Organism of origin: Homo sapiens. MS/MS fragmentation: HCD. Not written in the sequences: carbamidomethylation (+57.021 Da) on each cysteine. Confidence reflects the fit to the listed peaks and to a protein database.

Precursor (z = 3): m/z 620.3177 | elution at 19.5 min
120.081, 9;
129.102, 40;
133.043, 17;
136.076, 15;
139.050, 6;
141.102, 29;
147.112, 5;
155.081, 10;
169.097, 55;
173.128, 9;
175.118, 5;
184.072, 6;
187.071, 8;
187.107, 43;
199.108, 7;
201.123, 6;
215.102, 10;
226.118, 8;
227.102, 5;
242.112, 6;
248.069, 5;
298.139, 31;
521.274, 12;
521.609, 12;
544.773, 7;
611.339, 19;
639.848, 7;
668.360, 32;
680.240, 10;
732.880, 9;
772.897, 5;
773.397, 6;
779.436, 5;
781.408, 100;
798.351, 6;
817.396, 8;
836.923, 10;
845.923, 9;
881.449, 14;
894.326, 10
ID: PAEPEGGPASEGAARPLPR
Posterior probability: 90%
Modifications: none | Chemical formula: C79H127N25O27 | Precursor error: -1.1 ppm | Protein match: Macrophage colony-stimulating factor 1 (CSF1, P09603) | Stretches of unproven order: P8-P18
Labelled peaks:
120.081, 9 <?>;
129.102, 40 <?>;
133.043, 17 <?>;
136.076, 15 <?>;
139.050, 6 <?>;
141.102, 29 <a2>;
147.112, 5 <?>;
155.081, 10 <internal-GP>;
169.097, 55 <b2>;
173.128, 9 <?>;
175.118, 5 <y1>;
184.072, 6 <?>;
187.071, 8 <internal-EG>;
187.107, 43 <?>;
199.108, 7 <internal-EP-CO>;
201.123, 6 <?>;
215.102, 10 <?>;
226.118, 8 <internal-GPA>;
227.102, 5 <internal-EP>;
242.112, 6 <?>;
248.069, 5 <?>;
298.139, 31 <b3>;
521.274, 12 <y16+++>;
521.609, 12 <y16+++ M+1>;
544.773, 7 <?>;
611.339, 19 <y12++>;
639.848, 7 <y13++>;
668.360, 32 <y14++>;
680.240, 10 <?>;
732.880, 9 <y15++>;
772.897, 5 <y16-NH3++>;
773.397, 6 <y16-NH3++ M+1>;
779.436, 5 <?>;
781.408, 100 <y16++>;
798.351, 6 <?>;
817.396, 8 <?>;
836.923, 10 <y17-H2O++>;
845.923, 9 <y17++>;
881.449, 14 <y18++>;
894.326, 10 <?>